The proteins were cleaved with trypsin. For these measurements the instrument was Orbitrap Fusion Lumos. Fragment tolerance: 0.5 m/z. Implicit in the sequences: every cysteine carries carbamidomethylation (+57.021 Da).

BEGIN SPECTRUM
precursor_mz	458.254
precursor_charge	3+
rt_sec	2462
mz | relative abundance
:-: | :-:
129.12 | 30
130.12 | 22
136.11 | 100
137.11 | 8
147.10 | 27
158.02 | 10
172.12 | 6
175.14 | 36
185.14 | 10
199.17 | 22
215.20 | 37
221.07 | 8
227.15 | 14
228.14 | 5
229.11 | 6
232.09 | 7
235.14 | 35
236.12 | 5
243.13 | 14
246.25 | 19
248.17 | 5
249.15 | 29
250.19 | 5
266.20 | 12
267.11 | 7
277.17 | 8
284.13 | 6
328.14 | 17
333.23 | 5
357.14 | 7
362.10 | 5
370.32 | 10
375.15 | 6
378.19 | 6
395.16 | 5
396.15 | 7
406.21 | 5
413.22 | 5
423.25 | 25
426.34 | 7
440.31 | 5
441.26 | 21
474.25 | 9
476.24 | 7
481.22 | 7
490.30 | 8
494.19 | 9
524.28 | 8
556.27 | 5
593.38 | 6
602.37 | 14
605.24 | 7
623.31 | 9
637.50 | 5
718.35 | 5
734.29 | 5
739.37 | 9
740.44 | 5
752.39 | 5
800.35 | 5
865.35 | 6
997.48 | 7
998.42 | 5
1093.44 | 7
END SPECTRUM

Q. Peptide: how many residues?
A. Length: 11 residues.

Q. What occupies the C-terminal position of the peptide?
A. Lysine, K.

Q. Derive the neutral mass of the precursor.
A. 1371.740 Da, found by subtracting 1.00728 from the m/z and multiplying the difference by 3.

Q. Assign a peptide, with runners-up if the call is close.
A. VYLEEHKVEVK (confidence 99%)

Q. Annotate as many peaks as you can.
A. 147.10 -> y1; 246.25 -> y2; 375.15 -> y3; 474.25 -> y4; 602.37 -> y5; 739.37 -> y6; 370.32 -> y6^2; 997.48 -> y8; 637.50 -> y10^2; 129.12 -> y1-H2O; 229.11 -> y2-NH3; 357.14 -> y3-H2O; 441.26 -> b7-H2O^2; 235.14 -> a2; 136.11 -> immonium Y; 740.44 -> y6 isotope